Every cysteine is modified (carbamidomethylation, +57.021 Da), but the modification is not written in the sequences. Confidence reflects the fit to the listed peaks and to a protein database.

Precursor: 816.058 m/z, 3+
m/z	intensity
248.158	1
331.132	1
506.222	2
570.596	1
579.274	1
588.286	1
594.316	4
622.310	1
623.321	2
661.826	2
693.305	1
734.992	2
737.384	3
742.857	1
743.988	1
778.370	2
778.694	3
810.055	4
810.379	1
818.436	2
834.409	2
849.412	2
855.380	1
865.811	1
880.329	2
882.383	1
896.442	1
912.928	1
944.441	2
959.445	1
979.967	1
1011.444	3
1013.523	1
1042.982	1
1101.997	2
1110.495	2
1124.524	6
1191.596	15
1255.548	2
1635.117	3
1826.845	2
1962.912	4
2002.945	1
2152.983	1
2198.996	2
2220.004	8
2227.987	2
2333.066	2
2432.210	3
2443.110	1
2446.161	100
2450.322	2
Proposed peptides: {"ILEEHEMEIMPNKDFLNDTK": "90%"}
Bonds covered: 9 of 19
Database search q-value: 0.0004
Species: Mus musculus
Observed mass: 2445.152 Da
Order not fixed by the main ion series: E3-H5, E6-M7, P11-D14, F15-D18, T19-K20
Explained peaks: y2 at 248.158; b8 2+ at 506.222; b5 at 622.310; y11 2+ at 661.826; y6 at 737.384; prec-H2O 3+ at 810.055; prec-NH3 3+ at 810.379; y7-H2O at 834.409; b14 2+ at 855.380; b7 at 882.383; y15 2+ at 912.928; b8 at 1011.444; y18-NH3 2+ at 1101.997; y18 2+ at 1110.495; b9 at 1124.524; y10 at 1191.596; b10 at 1255.548; b18 at 2198.996; y18 at 2220.004; y19 at 2333.066; prec at 2446.161

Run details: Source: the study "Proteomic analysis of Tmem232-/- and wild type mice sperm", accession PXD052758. The analysed material came from Mus musculus. Sample conditions: material: sperm from caudal epididymis; time: 8 weeks old; multiplexed genotypes: Tmem232 knockout and wild type. Protease used: trypsin. Which instrument? timsTOF Pro. Multiply charged fragments may be listed at their singly charged m/z, since the data were charge-deconvoluted.